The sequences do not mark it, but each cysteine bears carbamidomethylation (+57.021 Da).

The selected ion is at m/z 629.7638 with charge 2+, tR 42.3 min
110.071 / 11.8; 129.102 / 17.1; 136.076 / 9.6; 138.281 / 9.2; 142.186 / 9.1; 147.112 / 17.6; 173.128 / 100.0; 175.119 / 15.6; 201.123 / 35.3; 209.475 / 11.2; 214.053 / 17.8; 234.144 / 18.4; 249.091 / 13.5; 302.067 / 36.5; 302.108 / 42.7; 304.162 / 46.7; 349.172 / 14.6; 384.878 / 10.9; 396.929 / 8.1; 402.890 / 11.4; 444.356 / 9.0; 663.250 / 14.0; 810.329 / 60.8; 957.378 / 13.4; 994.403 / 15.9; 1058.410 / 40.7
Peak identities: 173.13 (a2) | 175.12 (y1) | 201.12 (b2) | 249.09 (internal TM[Oxidation]) | 304.16 (y2) | 810.33 (y6) | 1058.41 (y8)
Candidate: TVTM[Oxidation]FEDDER
How sure: 0.99
Calculated monoisotopic mass: 1257.5183 Da | Matched intensity: 51% | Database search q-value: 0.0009 | Order not shown by the fragments: T1-V2, T3-M4, F5-D8

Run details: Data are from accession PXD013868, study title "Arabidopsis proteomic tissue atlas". Organism: Arabidopsis thaliana. Recorded for this sample: strain: Columbia-0; genotype: wild type. Digestion enzyme: trypsin. Data were collected with HCD fragmentation on Q Exactive HF.